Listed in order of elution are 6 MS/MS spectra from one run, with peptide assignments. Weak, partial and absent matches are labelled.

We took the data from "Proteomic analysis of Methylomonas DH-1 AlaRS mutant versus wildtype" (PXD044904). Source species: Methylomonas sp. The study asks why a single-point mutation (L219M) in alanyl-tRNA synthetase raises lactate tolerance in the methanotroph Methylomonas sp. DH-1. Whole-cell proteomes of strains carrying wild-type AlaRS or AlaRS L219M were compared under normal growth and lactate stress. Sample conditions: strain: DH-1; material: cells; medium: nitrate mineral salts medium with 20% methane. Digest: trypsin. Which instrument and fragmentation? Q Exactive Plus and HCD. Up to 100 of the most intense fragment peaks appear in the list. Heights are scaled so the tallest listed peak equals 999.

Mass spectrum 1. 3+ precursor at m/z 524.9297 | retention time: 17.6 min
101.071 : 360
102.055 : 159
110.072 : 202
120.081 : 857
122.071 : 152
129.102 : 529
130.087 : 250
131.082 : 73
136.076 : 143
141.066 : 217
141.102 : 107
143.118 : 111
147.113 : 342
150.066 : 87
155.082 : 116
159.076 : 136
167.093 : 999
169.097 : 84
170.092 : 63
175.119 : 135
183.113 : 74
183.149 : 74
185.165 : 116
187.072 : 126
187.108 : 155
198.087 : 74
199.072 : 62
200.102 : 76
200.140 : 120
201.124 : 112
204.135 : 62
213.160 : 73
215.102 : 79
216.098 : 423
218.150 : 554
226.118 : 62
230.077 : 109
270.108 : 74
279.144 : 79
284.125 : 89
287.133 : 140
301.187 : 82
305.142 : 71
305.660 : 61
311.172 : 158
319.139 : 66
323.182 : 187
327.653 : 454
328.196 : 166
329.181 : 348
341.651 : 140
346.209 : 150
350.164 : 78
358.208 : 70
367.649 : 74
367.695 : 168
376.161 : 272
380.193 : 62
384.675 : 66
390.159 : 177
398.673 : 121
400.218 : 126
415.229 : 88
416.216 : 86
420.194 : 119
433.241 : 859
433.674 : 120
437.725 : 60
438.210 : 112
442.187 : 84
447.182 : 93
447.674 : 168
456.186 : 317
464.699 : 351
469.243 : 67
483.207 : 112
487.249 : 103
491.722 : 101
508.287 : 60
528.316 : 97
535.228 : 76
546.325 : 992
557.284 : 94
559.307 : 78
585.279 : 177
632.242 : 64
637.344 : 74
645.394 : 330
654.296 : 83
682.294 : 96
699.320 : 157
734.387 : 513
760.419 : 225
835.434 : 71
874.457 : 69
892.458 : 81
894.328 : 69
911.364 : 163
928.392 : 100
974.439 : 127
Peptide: H(cam)KDFNNDVLSQAK
Estimated confidence: 35%
Runners-up: (cam)-HKDFNNDVLSQAK 30%; HK(cam)DFNNDVLSQAK 10%; another sequence or form 25%
Localization is not certain.
Labelled peaks (best match): 147.113 -> y1 +K, 218.150 -> y2 +A, 346.209 -> y3 +Q, 433.241 -> y4 +S, 546.325 -> y5 +L, 645.394 -> y6 +V, 760.419 -> y7 +D, 874.457 -> y8 +N, 323.182 -> b2 +H(cam)K, 438.210 -> b3 +D, 585.279 -> b4 +F, 699.320 -> b5 +N, 350.164 -> b5 2+, 928.392 -> b7 +ND, 464.699 -> b7 2+, 129.102 -> y1-H2O, 130.087 -> y1-NH3, 200.140 -> y2-H2O, 201.124 -> y2-NH3, 328.196 -> y3-H2O, 329.181 -> y3-NH3, 415.229 -> y4-H2O, 416.216 -> y4-NH3, 528.316 -> y5-H2O, 420.194 -> b3-H2O, 682.294 -> b5-NH3, 341.651 -> b5-NH3 2+, 398.673 -> b6-NH3 2+, 911.364 -> b7-NH3, 456.186 -> b7-NH3 2+, 167.093 -> a1, 557.284 -> a4, 185.165 -> internal VL-CO, 187.108 -> internal DV-CO, 198.087 -> internal SQ-H2O, 200.102 -> internal QA, 213.160 -> internal VL, 215.102 -> internal DV, 216.098 -> internal SQ, 230.077 -> internal ND, 287.133 -> internal SQA, 376.161 -> internal FNN, 400.218 -> internal LSQA, 101.071 -> immonium Q, 110.072 -> immonium H, 120.081 -> immonium F

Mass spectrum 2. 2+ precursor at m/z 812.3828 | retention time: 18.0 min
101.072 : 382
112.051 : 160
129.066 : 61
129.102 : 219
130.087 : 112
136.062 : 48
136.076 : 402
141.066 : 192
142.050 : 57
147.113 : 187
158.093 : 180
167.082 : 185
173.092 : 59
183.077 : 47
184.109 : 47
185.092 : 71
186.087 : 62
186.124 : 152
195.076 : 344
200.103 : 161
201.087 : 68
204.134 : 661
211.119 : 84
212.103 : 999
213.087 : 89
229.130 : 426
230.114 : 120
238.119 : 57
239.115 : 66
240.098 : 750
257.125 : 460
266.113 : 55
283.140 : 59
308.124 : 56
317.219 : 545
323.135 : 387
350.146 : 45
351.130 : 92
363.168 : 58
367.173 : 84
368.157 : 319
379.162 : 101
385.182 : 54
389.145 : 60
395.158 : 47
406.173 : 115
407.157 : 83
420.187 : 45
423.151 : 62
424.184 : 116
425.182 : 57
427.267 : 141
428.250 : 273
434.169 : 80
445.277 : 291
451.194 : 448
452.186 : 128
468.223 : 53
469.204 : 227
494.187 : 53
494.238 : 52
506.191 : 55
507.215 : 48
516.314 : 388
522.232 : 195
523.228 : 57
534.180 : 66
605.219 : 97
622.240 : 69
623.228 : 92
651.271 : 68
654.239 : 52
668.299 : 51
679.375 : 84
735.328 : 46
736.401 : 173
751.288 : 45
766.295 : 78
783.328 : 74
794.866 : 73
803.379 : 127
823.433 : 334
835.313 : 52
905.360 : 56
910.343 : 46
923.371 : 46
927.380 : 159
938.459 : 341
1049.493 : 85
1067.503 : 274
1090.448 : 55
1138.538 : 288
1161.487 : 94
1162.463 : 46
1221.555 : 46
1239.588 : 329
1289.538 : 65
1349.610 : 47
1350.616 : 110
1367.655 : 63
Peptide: (cam)-QAQTAEDSGYAQLGK
Estimated confidence: 45%
Runners-up: another sequence or form 55%
Labelled peaks: 147.113 -> y1 +K, 204.134 -> y2 +G, 317.219 -> y3 +L, 445.277 -> y4 +Q, 516.314 -> y5 +A, 679.375 -> y6 +Y, 736.401 -> y7 +G, 823.433 -> y8 +S, 938.459 -> y9 +D, 1067.503 -> y10 +E, 1138.538 -> y11 +A, 1239.588 -> y12 +T, 1367.655 -> y13 +Q, 186.087 -> b1 +(cam)-Q, 257.125 -> b2 +A, 385.182 -> b3 +Q, 129.102 -> y1-H2O, 130.087 -> y1-NH3, 186.124 -> y2-H2O, 427.267 -> y4-H2O, 428.250 -> y4-NH3, 1049.493 -> y10-H2O, 1350.616 -> y13-NH3, 239.115 -> b2-H2O, 240.098 -> b2-NH3, 367.173 -> b3-H2O, 368.157 -> b3-NH3, 468.223 -> b4-H2O, 469.204 -> b4-NH3, 668.299 -> b6-H2O, 783.328 -> b7-H2O, 927.380 -> b9-H2O, 1090.448 -> b10-H2O, 1161.487 -> b11-H2O, 1162.463 -> b11-NH3, 1289.538 -> b12-H2O, 158.093 -> a1, 229.130 -> a2, 803.379 -> prec-H2O 2+, 173.092 -> internal TA, 183.077 -> internal AE-H2O, 200.103 -> internal AQ, 201.087 -> internal AE, 212.103 -> internal QT-H2O, 230.114 -> internal QT, 308.124 -> internal SGY, 363.168 -> internal YAQ, 379.162 -> internal SGYA, 420.187 -> internal GYAQ, 423.151 -> internal DSGY, 101.072 -> immonium Q, 136.076 -> immonium Y

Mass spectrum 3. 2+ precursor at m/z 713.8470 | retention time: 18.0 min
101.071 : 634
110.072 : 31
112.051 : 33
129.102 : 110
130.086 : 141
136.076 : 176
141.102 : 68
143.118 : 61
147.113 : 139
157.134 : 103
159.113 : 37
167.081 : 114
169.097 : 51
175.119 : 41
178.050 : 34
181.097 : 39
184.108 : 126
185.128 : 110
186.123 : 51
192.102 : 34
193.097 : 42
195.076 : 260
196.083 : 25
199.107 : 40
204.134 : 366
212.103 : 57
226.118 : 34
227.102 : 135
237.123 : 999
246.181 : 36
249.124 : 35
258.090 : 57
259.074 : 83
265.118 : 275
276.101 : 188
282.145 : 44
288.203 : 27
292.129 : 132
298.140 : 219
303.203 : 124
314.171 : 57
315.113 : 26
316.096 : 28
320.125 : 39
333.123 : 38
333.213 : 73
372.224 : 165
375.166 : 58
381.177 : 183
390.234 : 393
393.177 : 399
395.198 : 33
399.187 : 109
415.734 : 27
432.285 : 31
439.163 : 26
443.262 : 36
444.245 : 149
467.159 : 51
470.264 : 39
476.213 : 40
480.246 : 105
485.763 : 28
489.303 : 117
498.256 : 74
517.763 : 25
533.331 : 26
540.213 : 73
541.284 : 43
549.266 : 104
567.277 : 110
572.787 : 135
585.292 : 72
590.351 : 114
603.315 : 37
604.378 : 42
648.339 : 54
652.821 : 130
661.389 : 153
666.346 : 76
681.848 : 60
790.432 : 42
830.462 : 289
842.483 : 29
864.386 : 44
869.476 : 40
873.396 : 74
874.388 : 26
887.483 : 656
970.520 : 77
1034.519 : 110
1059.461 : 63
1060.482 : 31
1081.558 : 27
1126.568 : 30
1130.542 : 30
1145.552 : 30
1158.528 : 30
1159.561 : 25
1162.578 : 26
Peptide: no peptide assigned

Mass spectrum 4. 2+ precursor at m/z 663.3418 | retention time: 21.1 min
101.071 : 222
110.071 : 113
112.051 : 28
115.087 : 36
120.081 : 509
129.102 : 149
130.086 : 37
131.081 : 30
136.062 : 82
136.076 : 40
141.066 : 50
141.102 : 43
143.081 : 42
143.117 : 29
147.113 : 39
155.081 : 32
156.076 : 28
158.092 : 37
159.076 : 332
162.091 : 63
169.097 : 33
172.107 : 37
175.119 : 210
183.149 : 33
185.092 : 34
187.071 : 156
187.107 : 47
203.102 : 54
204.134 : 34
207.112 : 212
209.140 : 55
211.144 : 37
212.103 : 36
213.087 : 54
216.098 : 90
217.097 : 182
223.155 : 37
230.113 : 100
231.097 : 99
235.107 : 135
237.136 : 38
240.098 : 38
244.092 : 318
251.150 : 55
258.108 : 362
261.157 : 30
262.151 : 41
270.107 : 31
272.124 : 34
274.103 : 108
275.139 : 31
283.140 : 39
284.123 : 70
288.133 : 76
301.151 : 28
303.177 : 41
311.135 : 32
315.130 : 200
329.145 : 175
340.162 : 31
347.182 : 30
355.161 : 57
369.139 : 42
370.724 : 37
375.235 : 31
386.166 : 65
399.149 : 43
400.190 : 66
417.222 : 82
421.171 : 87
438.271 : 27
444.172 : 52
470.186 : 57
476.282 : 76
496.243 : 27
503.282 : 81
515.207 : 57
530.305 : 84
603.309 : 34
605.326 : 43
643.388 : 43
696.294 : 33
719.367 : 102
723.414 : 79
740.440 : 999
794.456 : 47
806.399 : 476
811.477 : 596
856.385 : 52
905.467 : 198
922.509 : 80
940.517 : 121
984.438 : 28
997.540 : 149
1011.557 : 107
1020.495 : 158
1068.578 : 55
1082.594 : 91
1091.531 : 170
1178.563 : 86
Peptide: (cam)-ADAAEAPLLNQR
Estimated confidence: 65%
Runners-up: AD(cam)AAEAPLLNQR 5%; another sequence or form 30%
Localization is not certain.
Labelled peaks (best match): 175.119 -> y1 +R, 303.177 -> y2 +Q, 417.222 -> y3 +N, 530.305 -> y4 +L, 643.388 -> y5 +L, 740.440 -> y6 +P, 370.724 -> y6 2+, 811.477 -> y7 +A, 940.517 -> y8 +E, 1011.557 -> y9 +A, 1082.594 -> y10 +A, 244.092 -> b2 +(cam)-AD, 315.130 -> b3 +A, 386.166 -> b4 +A, 515.207 -> b5 +E, 158.092 -> y1-NH3, 400.190 -> y3-NH3, 723.414 -> y6-NH3, 794.456 -> y7-NH3, 922.509 -> y8-H2O, 101.071 -> a1, 216.098 -> a2, 258.108 -> internal DAA, 272.124 -> internal AAE, 438.271 -> internal PLLN

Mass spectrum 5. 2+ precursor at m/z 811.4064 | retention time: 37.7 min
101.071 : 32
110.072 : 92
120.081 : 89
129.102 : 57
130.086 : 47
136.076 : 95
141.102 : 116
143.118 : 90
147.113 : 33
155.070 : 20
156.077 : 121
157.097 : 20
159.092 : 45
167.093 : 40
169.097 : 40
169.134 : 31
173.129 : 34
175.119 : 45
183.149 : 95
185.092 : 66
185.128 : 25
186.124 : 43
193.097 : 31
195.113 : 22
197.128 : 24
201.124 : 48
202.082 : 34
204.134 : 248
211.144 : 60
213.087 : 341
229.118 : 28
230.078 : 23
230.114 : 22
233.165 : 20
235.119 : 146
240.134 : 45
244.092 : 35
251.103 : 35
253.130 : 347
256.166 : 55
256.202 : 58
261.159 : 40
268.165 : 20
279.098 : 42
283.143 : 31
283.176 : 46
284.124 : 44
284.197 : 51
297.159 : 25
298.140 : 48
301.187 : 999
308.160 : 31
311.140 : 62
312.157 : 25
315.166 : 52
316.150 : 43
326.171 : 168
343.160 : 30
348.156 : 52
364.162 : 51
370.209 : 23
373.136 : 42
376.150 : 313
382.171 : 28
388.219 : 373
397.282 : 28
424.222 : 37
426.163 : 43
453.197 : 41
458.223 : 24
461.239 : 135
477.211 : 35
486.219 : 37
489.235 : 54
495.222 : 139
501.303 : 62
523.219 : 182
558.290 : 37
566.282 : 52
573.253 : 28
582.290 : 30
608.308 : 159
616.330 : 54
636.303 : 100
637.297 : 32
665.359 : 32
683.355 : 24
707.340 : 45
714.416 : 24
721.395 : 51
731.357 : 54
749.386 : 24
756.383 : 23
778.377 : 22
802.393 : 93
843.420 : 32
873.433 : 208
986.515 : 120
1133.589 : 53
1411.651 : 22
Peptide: none found

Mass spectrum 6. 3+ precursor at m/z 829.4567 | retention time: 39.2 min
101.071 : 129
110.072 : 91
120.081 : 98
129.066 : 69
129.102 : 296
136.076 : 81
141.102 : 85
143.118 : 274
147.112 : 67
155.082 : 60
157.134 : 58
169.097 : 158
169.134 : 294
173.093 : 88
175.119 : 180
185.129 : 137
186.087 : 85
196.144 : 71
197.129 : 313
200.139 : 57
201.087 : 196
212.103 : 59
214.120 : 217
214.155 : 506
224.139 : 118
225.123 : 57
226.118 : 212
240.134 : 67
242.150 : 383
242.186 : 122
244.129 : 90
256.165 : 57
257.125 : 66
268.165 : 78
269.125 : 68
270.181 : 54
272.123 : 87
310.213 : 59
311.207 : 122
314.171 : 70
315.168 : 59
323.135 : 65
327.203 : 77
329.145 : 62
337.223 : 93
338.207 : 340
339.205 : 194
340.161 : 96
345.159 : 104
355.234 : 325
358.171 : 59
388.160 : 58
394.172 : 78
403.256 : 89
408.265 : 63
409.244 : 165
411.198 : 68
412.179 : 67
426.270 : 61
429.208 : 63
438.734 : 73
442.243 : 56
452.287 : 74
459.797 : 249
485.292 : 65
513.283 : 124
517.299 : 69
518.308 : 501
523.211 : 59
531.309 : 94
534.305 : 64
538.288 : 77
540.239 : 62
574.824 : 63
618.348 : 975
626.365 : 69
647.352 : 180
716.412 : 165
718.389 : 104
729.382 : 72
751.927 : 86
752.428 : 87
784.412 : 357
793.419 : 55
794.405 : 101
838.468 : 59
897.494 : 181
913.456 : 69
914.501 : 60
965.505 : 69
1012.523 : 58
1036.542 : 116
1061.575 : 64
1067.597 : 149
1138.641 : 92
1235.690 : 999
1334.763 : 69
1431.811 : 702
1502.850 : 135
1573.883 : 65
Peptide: QLLAEANATAAPVPAGLLHEPFVR at M+1
Estimated confidence: 99%
Calculated mass: 2484.3489 Da
Backbone bonds with an ion: 15 of 23
Labelled peaks: 175.119 -> y1 +R, 518.308 -> y4 +PFV, 647.352 -> y5 +E, 784.412 -> y6 +H, 897.494 -> y7 +L, 1067.597 -> y9 +GL, 534.305 -> y9 2+, 1138.641 -> y10 +A, 1235.690 -> y11 +P, 618.348 -> y11 2+, 1334.763 -> y12 +V, 1431.811 -> y13 +P, 716.412 -> y13 2+, 1502.850 -> y14 +A, 751.927 -> y14 2+, 1573.883 -> y15 +A, 242.150 -> b2 +QL, 355.234 -> b3 +L, 426.270 -> b4 +A, 224.139 -> b2-H2O, 225.123 -> b2-NH3, 337.223 -> b3-H2O, 338.207 -> b3-NH3, 408.265 -> b4-H2O, 409.244 -> b4-NH3, 538.288 -> b5-NH3, 793.419 -> b8-H2O, 794.405 -> b8-NH3, 965.505 -> b10-H2O, 1036.542 -> b11-H2O, 101.071 -> a1, 214.155 -> a2, 129.066 -> internal AG, 141.102 -> internal AP-CO, 155.082 -> internal AT-H2O, 157.134 -> internal LA-CO, 169.097 -> internal AP, 169.134 -> internal PV-CO, 173.093 -> internal AT, 185.129 -> internal LA, 186.087 -> internal AN, 197.129 -> internal PV, 201.087 -> internal AE, 226.118 -> internal PAG, 240.134 -> internal AAP, 244.129 -> internal ATA, 257.125 -> internal ANA, 268.165 -> internal APV, 272.123 -> internal AEA, 314.171 -> internal LAE, 315.168 -> internal ATAA, 339.205 -> internal AAPV, 358.171 -> internal ANAT, 452.287 -> internal PAGLL, 110.072 -> immonium H, 120.081 -> immonium F, 752.428 -> y14 2+ isotope